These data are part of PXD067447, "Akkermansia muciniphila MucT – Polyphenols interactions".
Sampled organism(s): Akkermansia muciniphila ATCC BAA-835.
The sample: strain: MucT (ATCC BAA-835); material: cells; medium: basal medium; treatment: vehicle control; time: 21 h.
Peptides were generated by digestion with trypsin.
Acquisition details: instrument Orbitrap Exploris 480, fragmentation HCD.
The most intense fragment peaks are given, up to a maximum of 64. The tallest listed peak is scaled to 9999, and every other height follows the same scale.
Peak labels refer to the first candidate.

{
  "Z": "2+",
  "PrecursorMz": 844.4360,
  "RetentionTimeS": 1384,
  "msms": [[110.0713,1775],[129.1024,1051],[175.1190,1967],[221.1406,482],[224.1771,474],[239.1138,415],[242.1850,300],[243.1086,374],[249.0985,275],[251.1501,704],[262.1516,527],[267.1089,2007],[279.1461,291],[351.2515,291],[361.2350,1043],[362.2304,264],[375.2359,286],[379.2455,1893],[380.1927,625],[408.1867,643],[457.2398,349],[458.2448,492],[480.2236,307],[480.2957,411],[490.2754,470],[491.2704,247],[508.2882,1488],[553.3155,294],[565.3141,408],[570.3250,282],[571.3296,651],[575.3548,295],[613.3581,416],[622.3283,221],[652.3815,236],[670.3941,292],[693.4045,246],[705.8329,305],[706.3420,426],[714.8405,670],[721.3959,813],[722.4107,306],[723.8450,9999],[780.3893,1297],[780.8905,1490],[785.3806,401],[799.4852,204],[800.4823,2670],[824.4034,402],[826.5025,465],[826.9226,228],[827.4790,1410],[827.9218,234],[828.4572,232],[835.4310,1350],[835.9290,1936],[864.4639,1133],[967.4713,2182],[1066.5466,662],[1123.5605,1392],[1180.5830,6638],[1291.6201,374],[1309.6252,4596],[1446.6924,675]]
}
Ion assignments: y(14)(2+) = 723.8450, y(12) = 1180.5830, y(13) = 1309.6252, y(9) = 967.4713, int HE = 267.1089, y(1) = 175.1190, precursor-17(2+) = 835.9290, b(3) = 379.2455, immonium H = 110.0713, y(15)(2+) 13C = 780.8905, b(4) = 508.2882, y(11) = 1123.5605, precursor-18(2+) = 835.4310, y(15)(2+) = 780.3893, y(8) = 864.4639, b(3)-18 = 361.2350, b(7) = 721.3959, int LH = 251.1501, y(14) = 1446.6924, y(14)-18(2+) = 714.8405, y(10) = 1066.5466, int LHE = 380.1927, y(2) = 262.1516, b(2)-18 = 224.1771, b(4)-18 = 490.2754, int HE-28 = 239.1138, a(4) = 480.2957, b(5) = 565.3141, b(8) = 824.4034, y(13)-18 = 1291.6201, b(2) = 242.1850, y(5) = 575.3548, a(3) = 351.2515, y(3) = 375.2359, int HE-18 = 249.0985, a(7) = 693.4045, b(6) = 622.3283
Candidate: KLHEGGVCGTMSLISR 0.99
Mass error: +1.7 ppm | Intensity explained: 79% | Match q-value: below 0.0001 | Species: Akkermansia muciniphila | Measured neutral mass: 1686.857 Da | Residues the ladder does not order: G9-M11, S12-L13